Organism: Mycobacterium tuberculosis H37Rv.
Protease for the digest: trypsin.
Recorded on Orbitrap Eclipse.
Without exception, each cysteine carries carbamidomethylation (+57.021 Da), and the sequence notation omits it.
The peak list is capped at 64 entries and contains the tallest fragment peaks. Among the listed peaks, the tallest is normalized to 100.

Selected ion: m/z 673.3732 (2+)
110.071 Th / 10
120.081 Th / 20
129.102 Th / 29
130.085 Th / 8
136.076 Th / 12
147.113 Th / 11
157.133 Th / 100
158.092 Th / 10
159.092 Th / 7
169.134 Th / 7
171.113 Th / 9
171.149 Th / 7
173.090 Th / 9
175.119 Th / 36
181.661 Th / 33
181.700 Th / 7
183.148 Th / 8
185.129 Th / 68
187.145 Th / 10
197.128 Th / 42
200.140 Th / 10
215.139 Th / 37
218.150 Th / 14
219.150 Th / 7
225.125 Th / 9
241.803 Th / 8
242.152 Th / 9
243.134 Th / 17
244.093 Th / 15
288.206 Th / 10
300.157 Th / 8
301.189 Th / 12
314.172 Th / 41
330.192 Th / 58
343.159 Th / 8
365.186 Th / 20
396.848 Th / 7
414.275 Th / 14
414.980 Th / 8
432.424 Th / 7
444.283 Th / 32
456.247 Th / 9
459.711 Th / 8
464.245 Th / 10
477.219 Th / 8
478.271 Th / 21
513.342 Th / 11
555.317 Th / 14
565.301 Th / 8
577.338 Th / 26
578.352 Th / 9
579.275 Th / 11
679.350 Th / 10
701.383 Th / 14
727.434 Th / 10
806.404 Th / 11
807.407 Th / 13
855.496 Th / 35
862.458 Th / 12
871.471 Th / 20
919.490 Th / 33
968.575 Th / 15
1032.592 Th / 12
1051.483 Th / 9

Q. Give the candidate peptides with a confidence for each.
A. ALEIGADVVLM(+15.99)AK
Estimated confidence: 99%

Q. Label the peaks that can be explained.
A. y1 (147.113), y2 (218.150), y3 (365.186), y4 (478.271), y5 (577.338), y8 (862.458), y9 (919.490), y10 (1032.592), b2 (185.129), b3 (314.172), b6 (555.317), y1-H2O (129.102), y1-NH3 (130.085), y2-H2O (200.140), y3-CH4SO (301.189), y5-CH4SO (513.342), y6-NH3²⁺ (330.192), y7-CH4SO (727.434), y9-CH4SO (855.496), y10-CH4SO (968.575), a2 (157.133), int. IGA (242.152), int. GAD (244.093), int. EIG (300.157), int. GADV (343.159)

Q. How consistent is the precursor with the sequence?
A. The calculated m/z comes out at 673.3734, for an error of -0.3 ppm.